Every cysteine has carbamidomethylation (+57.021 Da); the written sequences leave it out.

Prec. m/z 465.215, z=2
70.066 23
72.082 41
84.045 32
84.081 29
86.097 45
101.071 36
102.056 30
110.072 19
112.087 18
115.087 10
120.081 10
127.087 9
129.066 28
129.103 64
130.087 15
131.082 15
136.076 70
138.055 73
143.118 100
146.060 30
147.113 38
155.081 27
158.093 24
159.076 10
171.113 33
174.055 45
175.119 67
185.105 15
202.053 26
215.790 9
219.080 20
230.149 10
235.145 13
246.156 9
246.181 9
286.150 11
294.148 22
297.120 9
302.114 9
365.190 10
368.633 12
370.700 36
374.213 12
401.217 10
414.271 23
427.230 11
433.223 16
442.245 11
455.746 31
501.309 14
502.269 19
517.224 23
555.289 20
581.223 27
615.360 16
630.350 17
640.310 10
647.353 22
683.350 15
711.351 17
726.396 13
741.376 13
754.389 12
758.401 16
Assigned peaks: 147.113 is y1+ +K, 365.190 is y3+ +M[Oxidation]A, 640.310 is y5+ +FQ, 711.351 is y6+ +A, 219.080 is b2+ +AM[Oxidation], 129.103 is y1-H2O+, 130.087 is y1-NH3+, 647.353 is y6-CH4SO+, 155.081 is b2-CH4SO+, 84.045 is immonium Q-NH3, 84.081 is immonium K-NH3, 101.071 is immonium Q, 120.081 is immonium F
Shortlist:
- AM[Oxidation]AFQM[Oxidation]AK: 90%
PTMs: oxidation on M2 and oxidation on M6
Calculated mass: 928.4147 Da
Matched intensity: 22%
Bond coverage: 4 of 7
From protein: 3-ketoacyl-CoA reductase (Esi_0180_0009, D7FNT1)
Taxon: Ectocarpus siliculosus
Order not shown by the fragments: A1-M2, F4-Q5, M6-A7

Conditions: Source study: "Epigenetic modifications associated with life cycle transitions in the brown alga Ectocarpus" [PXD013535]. The origin of the sample is Ectocarpus siliculosus. Sample conditions: strain: Ec32; material: histones from isolated nuclei; extract: acid-extracted histones, SDS-PAGE gel band, protease digest. Cleavage enzyme: trypsin. Fragmentation was carried out by HCD, with Q Exactive HF-X as the instrument.